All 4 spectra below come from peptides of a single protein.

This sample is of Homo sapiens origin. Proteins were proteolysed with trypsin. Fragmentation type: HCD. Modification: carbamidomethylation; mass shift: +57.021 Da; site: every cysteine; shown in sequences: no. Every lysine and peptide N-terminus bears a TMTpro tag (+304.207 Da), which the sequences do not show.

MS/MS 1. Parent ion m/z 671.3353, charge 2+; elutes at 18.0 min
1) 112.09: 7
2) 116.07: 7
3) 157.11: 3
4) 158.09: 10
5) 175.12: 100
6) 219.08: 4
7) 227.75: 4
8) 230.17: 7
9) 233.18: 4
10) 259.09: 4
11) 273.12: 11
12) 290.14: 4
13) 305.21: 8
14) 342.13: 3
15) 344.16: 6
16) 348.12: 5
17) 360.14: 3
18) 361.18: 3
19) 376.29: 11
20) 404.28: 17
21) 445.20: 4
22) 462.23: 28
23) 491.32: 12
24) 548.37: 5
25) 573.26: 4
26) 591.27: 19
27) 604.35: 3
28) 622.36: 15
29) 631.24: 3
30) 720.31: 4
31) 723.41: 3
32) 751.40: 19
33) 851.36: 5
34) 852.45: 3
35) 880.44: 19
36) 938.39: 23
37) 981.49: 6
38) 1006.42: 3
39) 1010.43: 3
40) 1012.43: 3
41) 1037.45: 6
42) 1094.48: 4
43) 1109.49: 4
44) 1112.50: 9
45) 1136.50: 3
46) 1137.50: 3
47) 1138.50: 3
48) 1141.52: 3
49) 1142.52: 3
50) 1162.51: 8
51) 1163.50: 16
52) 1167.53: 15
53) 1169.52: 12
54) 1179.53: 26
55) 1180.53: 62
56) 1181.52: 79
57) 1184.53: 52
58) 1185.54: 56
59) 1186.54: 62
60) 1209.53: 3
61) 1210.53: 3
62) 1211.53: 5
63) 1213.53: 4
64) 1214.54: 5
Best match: VSMEETADR
ID confidence: 0.99
Next best: nothing close
Marked peaks: 112.09 (imm. R-NH3), 157.11 (y1-H2O), 158.09 (y1-NH3), 175.12 (y1), 273.12 (y2-NH3), 290.14 (y2), 305.21 (whole tag), 342.13 (int(EET-H2O)), 344.16 (y3-NH3), 348.12 (int(SME)), 360.14 (int(EET)), 361.18 (y3), 376.29 (a1), 404.28 (b1), 445.20 (y4-NH3), 462.23 (y4), 491.32 (b2), 573.26 (y5-H2O), 591.27 (y5), 604.35 (b3-H2O), 622.36 (b3), 720.31 (y6), 723.41 (a4), 751.40 (b4), 851.36 (y7), 852.45 (a5), 880.44 (b5), 938.39 (y8), 981.49 (b6)

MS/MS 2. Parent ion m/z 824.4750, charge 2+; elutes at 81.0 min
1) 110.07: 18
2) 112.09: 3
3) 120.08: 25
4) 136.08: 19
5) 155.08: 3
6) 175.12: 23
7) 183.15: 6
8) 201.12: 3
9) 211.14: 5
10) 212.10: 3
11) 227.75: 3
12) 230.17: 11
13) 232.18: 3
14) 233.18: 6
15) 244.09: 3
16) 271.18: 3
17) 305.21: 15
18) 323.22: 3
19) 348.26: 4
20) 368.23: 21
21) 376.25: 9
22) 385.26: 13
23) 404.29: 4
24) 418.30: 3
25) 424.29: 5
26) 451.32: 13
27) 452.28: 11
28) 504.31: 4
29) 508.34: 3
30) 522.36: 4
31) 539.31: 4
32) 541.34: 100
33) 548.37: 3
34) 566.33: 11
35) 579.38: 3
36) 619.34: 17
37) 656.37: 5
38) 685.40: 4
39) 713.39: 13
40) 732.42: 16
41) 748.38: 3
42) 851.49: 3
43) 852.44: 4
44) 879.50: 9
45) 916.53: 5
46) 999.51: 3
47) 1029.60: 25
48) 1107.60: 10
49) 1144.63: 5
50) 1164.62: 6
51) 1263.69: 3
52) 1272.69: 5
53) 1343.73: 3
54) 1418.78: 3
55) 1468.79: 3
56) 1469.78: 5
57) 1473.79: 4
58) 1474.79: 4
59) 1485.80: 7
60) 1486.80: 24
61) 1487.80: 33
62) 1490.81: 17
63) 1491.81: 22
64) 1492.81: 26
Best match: AQDLFLDGVPLR
ID confidence: 0.99
Next best: nothing close
Marked peaks: 112.09 (imm. R-NH3), 120.08 (imm. F), 175.12 (y1), 183.15 (int(PL-CO)), 211.14 (int(PL)), 244.09 (int(QD)), 271.18 (y2-NH3), 305.21 (whole tag), 348.26 (a1), 368.23 (y3-NH3), 376.25 (b1), 385.26 (y3), 504.31 (b2), 541.34 (y5), 619.34 (b3), 656.37 (y6), 732.42 (b4), 916.53 (y8), 1029.60 (y9), 1107.60 (b7), 1144.63 (y10), 1164.62 (b8), 1263.69 (b9), 1272.69 (y11)

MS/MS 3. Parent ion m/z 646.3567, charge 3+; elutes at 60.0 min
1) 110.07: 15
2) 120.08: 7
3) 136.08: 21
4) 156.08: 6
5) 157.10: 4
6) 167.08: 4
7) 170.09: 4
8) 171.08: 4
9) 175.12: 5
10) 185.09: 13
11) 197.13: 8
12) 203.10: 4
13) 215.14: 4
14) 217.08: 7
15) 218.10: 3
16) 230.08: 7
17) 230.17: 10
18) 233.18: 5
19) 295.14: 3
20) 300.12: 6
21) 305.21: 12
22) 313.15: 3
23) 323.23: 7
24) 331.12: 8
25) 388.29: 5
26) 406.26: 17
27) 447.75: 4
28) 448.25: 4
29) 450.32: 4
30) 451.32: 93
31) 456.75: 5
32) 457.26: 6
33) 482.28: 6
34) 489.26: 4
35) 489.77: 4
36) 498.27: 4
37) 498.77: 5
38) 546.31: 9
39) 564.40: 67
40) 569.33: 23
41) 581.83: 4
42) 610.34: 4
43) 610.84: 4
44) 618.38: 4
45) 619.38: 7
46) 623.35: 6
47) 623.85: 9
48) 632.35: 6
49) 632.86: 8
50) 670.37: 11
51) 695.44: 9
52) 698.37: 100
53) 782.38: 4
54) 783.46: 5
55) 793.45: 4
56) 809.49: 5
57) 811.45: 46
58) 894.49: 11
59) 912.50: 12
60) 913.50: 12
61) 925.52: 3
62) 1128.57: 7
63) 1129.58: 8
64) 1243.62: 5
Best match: TYELTTDNMLK
ID confidence: 0.99
Next best: nothing close
Marked peaks: 136.08 (imm. Y), 185.09 (int(TT-H2O)), 197.13 (int(LT-H2O)), 203.10 (int(TT)), 215.14 (int(LT)), 217.08 (int(TD)), 230.08 (int(DN)), 305.21 (whole tag), 331.12 (int(TDN)), 406.26 (b1), 451.32 (y1), 564.40 (y2), 569.33 (b2), 670.37 (a3), 695.44 (y3), 698.37 (b3), 783.46 (a4), 809.49 (y4), 811.45 (b4), 894.49 (b5-H2O), 912.50 (b5), 913.50 (b5 M+1), 1128.57 (b7), 1129.58 (b7 M+1)

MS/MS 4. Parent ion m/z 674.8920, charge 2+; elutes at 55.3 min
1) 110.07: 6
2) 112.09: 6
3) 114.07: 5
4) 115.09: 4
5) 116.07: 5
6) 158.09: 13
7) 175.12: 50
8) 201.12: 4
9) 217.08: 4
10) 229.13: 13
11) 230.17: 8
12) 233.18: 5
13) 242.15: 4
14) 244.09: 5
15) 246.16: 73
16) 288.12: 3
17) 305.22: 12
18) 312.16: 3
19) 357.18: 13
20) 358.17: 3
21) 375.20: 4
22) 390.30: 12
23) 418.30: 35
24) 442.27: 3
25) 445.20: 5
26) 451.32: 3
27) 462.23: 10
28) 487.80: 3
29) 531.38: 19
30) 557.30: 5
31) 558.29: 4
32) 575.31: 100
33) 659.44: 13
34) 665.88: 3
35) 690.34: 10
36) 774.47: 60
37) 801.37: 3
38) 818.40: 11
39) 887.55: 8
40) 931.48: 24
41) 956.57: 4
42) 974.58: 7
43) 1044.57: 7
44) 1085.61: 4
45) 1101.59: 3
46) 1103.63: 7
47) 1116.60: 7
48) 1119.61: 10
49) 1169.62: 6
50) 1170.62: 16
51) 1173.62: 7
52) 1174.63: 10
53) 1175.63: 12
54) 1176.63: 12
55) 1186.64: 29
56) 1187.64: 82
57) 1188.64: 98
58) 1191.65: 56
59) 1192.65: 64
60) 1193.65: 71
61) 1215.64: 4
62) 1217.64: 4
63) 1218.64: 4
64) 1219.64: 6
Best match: LLQDISEAR
ID confidence: 0.99
Next best: nothing close
Marked peaks: 112.09 (imm. R-NH3), 158.09 (y1-NH3), 175.12 (y1), 201.12 (int(IS)), 217.08 (int(SE)), 229.13 (y2-NH3), 242.15 (int(LQ)), 244.09 (int(QD)), 246.16 (y2), 288.12 (int(SEA)), 305.22 (whole tag), 357.18 (int(LQD)), 358.17 (y3-NH3), 375.20 (y3), 390.30 (a1), 418.30 (b1), 445.20 (y4-NH3), 462.23 (y4), 531.38 (b2), 557.30 (y5-H2O), 558.29 (y5-NH3), 575.31 (y5), 659.44 (b3), 665.88 (precursor-H2O++), 690.34 (y6), 774.47 (b4), 801.37 (y7-NH3), 818.40 (y7), 887.55 (b5), 931.48 (y8), 956.57 (b6-H2O), 974.58 (b6), 1085.61 (b7-H2O), 1103.63 (b7)

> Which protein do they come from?
E3 ubiquitin-protein ligase RNF213 (RNF213, Q63HN8).